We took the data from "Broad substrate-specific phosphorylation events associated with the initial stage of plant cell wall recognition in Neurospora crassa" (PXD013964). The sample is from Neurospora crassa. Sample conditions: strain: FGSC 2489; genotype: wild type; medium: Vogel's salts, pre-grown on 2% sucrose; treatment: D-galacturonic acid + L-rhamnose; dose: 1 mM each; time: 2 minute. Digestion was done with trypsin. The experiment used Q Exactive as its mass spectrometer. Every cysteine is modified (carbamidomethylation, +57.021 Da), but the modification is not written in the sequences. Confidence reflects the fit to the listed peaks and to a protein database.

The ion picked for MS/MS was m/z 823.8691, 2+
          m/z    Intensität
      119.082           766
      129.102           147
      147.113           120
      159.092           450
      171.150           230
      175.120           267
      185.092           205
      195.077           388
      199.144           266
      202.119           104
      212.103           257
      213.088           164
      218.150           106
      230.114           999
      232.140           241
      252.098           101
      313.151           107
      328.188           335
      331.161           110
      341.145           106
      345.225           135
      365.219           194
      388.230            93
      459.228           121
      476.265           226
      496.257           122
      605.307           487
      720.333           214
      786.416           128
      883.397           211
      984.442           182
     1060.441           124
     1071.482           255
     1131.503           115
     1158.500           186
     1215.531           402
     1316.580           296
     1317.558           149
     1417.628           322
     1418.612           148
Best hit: TQTTGSSTYDEMIGR - 99%
Precursor mass error: -1.0 ppm | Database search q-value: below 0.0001 | Taxon: Neurospora crassa
Annotated peaks: 175.120 y1 | 202.119 a2 | 212.103 b2-H2O | 213.088 b2-NH3 | 230.114 b2 | 232.140 y2 | 313.151 b3-H2O | 331.161 b3 | 345.225 y3 | 476.265 y4 | 605.307 y5 | 720.333 y6 | 883.397 y7 | 984.442 y8 | 1071.482 y9 | 1158.500 y10 | 1215.531 y11 | 1316.580 y12 | 1417.628 y13